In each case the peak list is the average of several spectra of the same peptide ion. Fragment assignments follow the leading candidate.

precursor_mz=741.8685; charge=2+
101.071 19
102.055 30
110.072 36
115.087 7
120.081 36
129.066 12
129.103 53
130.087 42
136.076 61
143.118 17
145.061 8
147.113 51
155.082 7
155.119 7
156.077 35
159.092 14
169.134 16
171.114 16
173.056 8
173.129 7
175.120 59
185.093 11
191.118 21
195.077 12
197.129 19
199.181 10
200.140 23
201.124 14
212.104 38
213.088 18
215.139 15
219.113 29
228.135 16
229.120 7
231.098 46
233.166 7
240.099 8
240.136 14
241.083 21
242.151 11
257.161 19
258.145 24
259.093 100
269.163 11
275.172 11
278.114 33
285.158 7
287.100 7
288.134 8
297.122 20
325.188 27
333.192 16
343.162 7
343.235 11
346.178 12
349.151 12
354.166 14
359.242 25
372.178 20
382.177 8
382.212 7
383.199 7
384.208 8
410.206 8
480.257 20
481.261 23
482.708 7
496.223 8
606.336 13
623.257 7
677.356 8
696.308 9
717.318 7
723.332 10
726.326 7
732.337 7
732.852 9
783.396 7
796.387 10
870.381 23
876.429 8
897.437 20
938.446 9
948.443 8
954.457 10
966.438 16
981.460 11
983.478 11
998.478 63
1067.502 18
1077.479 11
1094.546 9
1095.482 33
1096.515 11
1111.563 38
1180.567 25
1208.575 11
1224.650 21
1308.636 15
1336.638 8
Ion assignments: y1 +K 147.113, y2 +Q 275.172, y6 796.387, y7 +T 897.437, y8 +T 998.478, y9 +L 1111.563, y10 +L 1224.650, y11^2 +E 677.356, b2 +EE 259.093, b3 +L 372.178, b8 966.438, b9 +E 1095.482, b10 +L 1208.575, b11 +Q 1336.638, y1-H2O 129.103, y1-NH3 130.087, y2-H2O 257.161, y2-NH3 258.145, y8-NH3 981.460, y9-NH3 1094.546, b2-H2O 241.083, b3-H2O 354.166, b8-H2O 948.443, b9-H2O 1077.479, a1 102.055, a2 231.098, a8 938.446, a9 1067.502, a10 1180.567, a11 1308.636, immonium Q 101.071
First choice: EELLTTQEELQK, carrying a sodium ion in place of a proton (+21.982 Da) at an undetermined site
Reliability: secure, 99%
Alternative assignments: -

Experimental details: The sample was prepared from Escherichia coli. The experiment used HCD for fragmentation.